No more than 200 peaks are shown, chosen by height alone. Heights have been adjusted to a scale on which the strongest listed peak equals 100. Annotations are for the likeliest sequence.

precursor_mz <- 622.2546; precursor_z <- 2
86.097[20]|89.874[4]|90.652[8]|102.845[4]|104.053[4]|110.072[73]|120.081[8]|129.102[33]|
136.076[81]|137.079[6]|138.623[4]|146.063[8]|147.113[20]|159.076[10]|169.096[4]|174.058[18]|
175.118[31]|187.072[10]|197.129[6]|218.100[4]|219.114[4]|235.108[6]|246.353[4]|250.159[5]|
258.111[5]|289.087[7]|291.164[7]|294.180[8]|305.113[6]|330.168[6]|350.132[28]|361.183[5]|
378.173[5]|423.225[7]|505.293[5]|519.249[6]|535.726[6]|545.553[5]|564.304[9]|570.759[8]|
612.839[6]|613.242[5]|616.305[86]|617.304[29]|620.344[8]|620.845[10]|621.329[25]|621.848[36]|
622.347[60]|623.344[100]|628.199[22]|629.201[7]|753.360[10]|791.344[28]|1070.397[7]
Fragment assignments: 104.05: Imm-M, 110.07: Imm-H, 146.06: a1, 159.08: internal AS, 169.10: internal PA, 174.06: b1, 175.12: y1, 187.07: internal GE, 289.09: b2, 361.18: y3, 519.25: y5, 535.73: y10++, 613.24: precursor-H2O++, 616.31: y6, 617.30: y6 M+1, 628.20: b5, 629.20: b5 M+1, 753.36: y7
Candidates, best first:
  (ac)-MDSDHPASGER | 99%
Mass error: +0.9 ppm; Share of listed intensity explained: 36%; Backbone bonds with an ion: 7 of 10; Protein match: (wild Malaysian banana) hypothetical protein (GSMUA_112520.1, A0A804IM13); Observed mass: 1242.495 Da; Order taken from the database: S3-D4, A7-S8, G9-E10

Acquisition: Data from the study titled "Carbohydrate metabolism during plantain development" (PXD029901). Sample organism: Musa AAB Group. The sample: material: fruit pulp; extract: phenol extraction, ammonium acetate precipitation, tryptic digest. Proteins were cut into peptides with trypsin. The mass spectrometer was Q Exactive.